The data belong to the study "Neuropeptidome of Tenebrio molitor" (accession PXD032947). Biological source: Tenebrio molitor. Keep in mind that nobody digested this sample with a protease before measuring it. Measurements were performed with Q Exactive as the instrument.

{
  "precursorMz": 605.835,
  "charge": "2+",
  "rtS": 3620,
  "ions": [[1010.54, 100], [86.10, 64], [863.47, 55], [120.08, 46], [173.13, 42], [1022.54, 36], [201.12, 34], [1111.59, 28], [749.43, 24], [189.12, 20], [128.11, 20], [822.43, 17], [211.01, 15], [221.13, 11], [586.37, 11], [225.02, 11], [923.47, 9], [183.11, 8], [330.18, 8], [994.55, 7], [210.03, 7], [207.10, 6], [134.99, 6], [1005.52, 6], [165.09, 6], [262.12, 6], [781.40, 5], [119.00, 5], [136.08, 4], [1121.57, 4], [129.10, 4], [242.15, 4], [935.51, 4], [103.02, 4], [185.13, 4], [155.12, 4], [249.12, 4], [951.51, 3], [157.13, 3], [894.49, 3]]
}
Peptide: VTFNYRLGALG (99%)
Modifications: none
Calculated mass: 1209.6506 Da
Matched intensity: 82%
Bonds covered: 9 of 10
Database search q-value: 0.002
Annotation:
| m/z | ion |
|---|---|
| 86.10 | immonium L/I |
| 120.08 | immonium F |
| 136.08 | immonium Y |
| 157.13 | int. AL-CO |
| 173.13 | a2 |
| 183.11 | b2-H2O |
| 185.13 | int. AL |
| 189.12 | y2 |
| 201.12 | b2 |
| 221.13 | int. TF-CO |
| 242.15 | y3-H2O |
| 249.12 | int. TF |
| 262.12 | int. FN |
| 330.18 | b3-H2O |
| 586.37 | y6 |
| 749.43 | y7 |
| 781.40 | b6 |
| 863.47 | y8 |
| 894.49 | b7 |
| 951.51 | b8 |
| 994.55 | a9 |
| 1005.52 | b9-NH3 |
| 1010.54 | y9 |
| 1022.54 | b9 |
| 1111.59 | y10 |